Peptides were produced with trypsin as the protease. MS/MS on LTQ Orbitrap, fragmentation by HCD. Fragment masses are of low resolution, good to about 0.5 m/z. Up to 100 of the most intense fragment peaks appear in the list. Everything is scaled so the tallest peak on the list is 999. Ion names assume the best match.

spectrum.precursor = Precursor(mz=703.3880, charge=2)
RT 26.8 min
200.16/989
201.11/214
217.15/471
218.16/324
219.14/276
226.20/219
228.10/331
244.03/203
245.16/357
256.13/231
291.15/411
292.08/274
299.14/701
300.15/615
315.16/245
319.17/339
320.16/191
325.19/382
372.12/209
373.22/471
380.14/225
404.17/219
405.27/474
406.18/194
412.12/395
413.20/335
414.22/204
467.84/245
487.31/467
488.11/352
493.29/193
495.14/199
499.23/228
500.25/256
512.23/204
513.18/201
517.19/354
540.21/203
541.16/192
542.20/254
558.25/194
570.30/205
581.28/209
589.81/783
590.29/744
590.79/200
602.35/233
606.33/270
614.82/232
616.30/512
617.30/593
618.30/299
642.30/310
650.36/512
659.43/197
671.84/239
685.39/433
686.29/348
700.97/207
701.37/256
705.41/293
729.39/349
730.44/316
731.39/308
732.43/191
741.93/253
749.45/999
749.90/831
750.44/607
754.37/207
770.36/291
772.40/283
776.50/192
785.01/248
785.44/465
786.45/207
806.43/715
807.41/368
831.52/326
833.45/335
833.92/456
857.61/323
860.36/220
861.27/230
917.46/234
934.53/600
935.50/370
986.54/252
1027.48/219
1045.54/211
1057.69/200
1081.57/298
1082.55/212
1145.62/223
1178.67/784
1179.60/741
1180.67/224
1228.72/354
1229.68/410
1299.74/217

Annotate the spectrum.
200.16 is a(2) or y(2)-H2O | 1178.67 is y(11) | 589.81 is y(11)²⁺ | 806.43 is y(8) | 934.53 is y(9) | 325.19 is b(3) | 935.50 is y(9) M+1 | 807.41 is y(8) M+1 | 319.17 is y(3) | 228.10 is b(2) | 1081.57 is y(10) | 705.41 is y(7) | 770.36 is b(7)-H2O | 701.37 is b(6) | 467.84 is y(9)²⁺ | 917.46 is y(9)-NH3 | 1082.55 is y(10) M+1

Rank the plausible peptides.
NLPFKTSGLETAK, 99%

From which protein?
Nucleolar protein 8 (NOL8, Q76FK4), residues 280 to 292.